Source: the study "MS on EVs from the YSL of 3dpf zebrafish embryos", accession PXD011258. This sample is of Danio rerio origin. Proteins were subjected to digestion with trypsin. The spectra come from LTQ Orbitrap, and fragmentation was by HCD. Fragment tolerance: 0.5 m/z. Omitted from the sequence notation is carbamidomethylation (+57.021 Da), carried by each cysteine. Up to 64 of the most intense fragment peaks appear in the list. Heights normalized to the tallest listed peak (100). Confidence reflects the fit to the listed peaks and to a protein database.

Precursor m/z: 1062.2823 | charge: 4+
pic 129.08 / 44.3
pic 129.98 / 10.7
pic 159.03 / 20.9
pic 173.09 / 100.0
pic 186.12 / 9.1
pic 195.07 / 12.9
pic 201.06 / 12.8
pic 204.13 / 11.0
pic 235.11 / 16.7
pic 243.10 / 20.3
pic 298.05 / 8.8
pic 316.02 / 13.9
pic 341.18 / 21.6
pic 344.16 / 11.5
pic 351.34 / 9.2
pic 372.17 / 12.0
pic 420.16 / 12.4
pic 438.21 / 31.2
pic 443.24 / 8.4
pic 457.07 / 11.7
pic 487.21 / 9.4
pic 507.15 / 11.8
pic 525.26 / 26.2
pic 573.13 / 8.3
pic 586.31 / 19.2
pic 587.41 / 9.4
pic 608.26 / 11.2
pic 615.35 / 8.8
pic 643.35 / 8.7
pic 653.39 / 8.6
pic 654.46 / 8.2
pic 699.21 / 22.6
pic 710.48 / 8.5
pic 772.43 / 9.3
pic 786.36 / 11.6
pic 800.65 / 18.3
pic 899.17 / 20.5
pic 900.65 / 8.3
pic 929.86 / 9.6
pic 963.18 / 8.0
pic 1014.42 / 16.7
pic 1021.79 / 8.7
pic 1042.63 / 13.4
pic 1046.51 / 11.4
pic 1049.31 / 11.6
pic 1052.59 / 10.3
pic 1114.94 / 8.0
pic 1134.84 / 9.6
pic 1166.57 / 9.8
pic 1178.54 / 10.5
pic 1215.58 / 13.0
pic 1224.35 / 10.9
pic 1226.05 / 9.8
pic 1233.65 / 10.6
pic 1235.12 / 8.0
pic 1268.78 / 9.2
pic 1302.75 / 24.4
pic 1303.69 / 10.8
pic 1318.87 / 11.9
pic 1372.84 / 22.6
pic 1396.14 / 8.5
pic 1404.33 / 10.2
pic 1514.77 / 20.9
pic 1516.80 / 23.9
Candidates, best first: {"TVGGKEDVIWELLNHAQEHFGKDKPDNFQLFQSPHGK": "99%"}
Mods: none; Calculated mass: 4245.1032 Da; Mass error: -0.7 ppm; Intensity explained: 44%; Cleavages seen: 12 of 36; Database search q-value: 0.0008; Organism: Bos taurus; Observed mass: 4245.100 Da; Stretches of unproven order: T1-V2, G3-K5, E6-D7, I9-E11, L12-Q17, E18-K24, P25-F31, G36-K37
Interpreted peaks:
pic 129.08 / 44.3 "y1-H2O+"
pic 129.98 / 10.7 "?"
pic 159.03 / 20.9 "immonium W"
pic 173.09 / 100.0 "a2+"
pic 186.12 / 9.1 "y2-H2O+"
pic 195.07 / 12.9 "?"
pic 201.06 / 12.8 "b2+"
pic 204.13 / 11.0 "y2+"
pic 235.11 / 16.7 "?"
pic 243.10 / 20.3 "?"
pic 298.05 / 8.8 "?"
pic 316.02 / 13.9 "?"
pic 341.18 / 21.6 "y3+"
pic 344.16 / 11.5 "b7++"
pic 351.34 / 9.2 "?"
pic 372.17 / 12.0 "?"
pic 420.16 / 12.4 "?"
pic 438.21 / 31.2 "y4+"
pic 443.24 / 8.4 "b5+"
pic 457.07 / 11.7 "?"
pic 487.21 / 9.4 "?"
pic 507.15 / 11.8 "?"
pic 525.26 / 26.2 "y5+"
pic 573.13 / 8.3 "?"
pic 586.31 / 19.2 "?"
pic 587.41 / 9.4 "?"
pic 608.26 / 11.2 "b11++"
pic 615.35 / 8.8 "?"
pic 643.35 / 8.7 "?"
pic 653.39 / 8.6 "y6+"
pic 654.46 / 8.2 "?"
pic 699.21 / 22.6 "?"
pic 710.48 / 8.5 "?"
pic 772.43 / 9.3 "?"
pic 786.36 / 11.6 "b8+"
pic 800.65 / 18.3 "?"
pic 899.17 / 20.5 "?"
pic 900.65 / 8.3 "?"
pic 929.86 / 9.6 "?"
pic 963.18 / 8.0 "?"
pic 1014.42 / 16.7 "?"
pic 1021.79 / 8.7 "?"
pic 1042.63 / 13.4 "?"
pic 1046.51 / 11.4 "?"
pic 1049.31 / 11.6 "?"
pic 1052.59 / 10.3 "?"
pic 1114.94 / 8.0 "?"
pic 1134.84 / 9.6 "?"
pic 1166.57 / 9.8 "?"
pic 1178.54 / 10.5 "y20++"
pic 1215.58 / 13.0 "?"
pic 1224.35 / 10.9 "?"
pic 1226.05 / 9.8 "?"
pic 1233.65 / 10.6 "y21-H2O++"
pic 1235.12 / 8.0 "?"
pic 1268.78 / 9.2 "?"
pic 1302.75 / 24.4 "b23++ or y11+"
pic 1303.69 / 10.8 "?"
pic 1318.87 / 11.9 "?"
pic 1372.84 / 22.6 "?"
pic 1396.14 / 8.5 "?"
pic 1404.33 / 10.2 "?"
pic 1514.77 / 20.9 "y13+"
pic 1516.80 / 23.9 "y26++"